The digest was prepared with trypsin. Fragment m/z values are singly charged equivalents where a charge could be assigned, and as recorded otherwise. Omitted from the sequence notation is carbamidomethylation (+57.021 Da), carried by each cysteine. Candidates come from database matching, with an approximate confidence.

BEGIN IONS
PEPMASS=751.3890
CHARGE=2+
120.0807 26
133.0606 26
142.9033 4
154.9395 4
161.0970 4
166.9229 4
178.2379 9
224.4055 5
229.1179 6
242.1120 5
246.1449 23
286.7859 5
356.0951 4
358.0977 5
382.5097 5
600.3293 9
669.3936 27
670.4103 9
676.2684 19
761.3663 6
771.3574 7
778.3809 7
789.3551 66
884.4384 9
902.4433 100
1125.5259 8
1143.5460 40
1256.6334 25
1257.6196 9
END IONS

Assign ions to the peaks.
b(7) 902.4433
b(6) 789.3551
b(10) 1143.5460
y(1) 133.0606
imm(F) 120.0807
b(11) 1256.6334
y(2) 246.1449
b(5) 676.2684
b(7)-H2O 884.4384
y(6) 600.3293
b(10)-H2O 1125.5259
a(6) 761.3663
y(2)-NH3 229.1179
int(PSG) 242.1120

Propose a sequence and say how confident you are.
EFDFHLLPSGIIN
Assignment confidence: 0.99

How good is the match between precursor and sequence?
Error +1.4 ppm vs. calculated m/z 751.3879.

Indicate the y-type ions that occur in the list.
y1, y2 and y6.

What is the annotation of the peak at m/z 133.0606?
At m/z 133.0606: y(1), corresponding to the last residue (N), charge 1+.